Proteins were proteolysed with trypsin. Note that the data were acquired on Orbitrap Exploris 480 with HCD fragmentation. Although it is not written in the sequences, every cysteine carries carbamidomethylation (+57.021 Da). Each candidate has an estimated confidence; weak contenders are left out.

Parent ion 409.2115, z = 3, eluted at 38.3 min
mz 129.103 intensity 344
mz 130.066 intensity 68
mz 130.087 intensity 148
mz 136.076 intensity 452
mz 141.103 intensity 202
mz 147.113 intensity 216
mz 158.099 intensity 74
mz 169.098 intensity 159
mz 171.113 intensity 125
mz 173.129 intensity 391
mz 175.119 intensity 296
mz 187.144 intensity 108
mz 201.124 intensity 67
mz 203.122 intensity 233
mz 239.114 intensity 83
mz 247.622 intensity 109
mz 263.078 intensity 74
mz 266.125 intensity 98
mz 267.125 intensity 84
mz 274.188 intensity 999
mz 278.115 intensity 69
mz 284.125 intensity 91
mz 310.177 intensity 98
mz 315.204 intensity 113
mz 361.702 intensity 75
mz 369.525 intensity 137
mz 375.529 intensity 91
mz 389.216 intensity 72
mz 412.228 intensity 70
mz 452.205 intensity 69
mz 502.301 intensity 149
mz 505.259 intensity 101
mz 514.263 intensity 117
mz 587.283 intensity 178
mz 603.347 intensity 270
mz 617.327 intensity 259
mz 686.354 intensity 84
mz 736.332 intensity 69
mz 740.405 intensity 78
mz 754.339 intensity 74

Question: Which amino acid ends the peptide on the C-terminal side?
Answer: R, arginine.

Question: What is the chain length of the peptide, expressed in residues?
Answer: 11 residues.

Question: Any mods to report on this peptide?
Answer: No.

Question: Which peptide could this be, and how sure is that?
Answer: TPADTHTLDVR (confidence 99%)

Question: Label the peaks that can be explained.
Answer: 274.188 y_2, 175.119 y_1, 603.347 y_5, 502.301 y_4, 171.113 a_2, 514.263 y_9²⁺, 505.259 y_9-H2O²⁺, 375.529 y_10³⁺, 284.125 int(PAD), 740.405 y_6, 361.702 y_6-H2O²⁺, 389.216 y_3, 412.228 y_7-H2O²⁺